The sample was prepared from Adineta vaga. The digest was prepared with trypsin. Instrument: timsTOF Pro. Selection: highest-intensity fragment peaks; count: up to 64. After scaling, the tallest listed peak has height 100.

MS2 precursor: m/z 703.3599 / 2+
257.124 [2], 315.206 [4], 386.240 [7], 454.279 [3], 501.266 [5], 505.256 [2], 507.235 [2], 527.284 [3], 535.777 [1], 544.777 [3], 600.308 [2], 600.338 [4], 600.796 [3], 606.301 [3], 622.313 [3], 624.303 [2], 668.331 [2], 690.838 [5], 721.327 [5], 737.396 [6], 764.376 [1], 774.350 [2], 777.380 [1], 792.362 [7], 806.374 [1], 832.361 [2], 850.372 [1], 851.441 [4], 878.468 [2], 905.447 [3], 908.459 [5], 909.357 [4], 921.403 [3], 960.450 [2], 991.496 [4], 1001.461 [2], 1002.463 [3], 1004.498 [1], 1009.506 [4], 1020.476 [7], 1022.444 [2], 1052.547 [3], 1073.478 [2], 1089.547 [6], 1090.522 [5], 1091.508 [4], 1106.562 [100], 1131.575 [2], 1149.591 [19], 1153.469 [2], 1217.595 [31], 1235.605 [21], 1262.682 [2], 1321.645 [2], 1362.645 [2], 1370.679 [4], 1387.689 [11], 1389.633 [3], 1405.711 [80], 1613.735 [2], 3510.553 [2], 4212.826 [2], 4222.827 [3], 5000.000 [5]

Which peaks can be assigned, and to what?
y3 +PAK at 315.206 | y4 +A at 386.240 | y5 +D at 501.266 | y6 +V at 600.338 | y7 +H at 737.396 | y8 +N at 851.441 | y9 +G at 908.459 | y10 +T at 1009.506 | y10++ at 505.256 | y11 +P at 1106.562 | y12 +E at 1235.605 | b8 at 806.374 | b9 +V at 905.447 | b10 +D at 1020.476 | b11 +A at 1091.508 | y10-H2O at 991.496 | y11-NH3 at 1089.547 | y11-H2O++ at 544.777 | y12-H2O at 1217.595 | b10-H2O at 1002.463 | precursor at 1405.711 | internal-PTGNH at 507.235 | internal-PTGNHV at 606.301

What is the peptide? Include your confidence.
GIEPTGNHVDAPAK
Estimated confidence: high
Probably co-isolated: AALPPKDANPPDAK, 2+, precursor 702.88. Ions: y5 at 527.284 | b9 at 878.468 | y11 at 1149.591 | y12 at 1262.682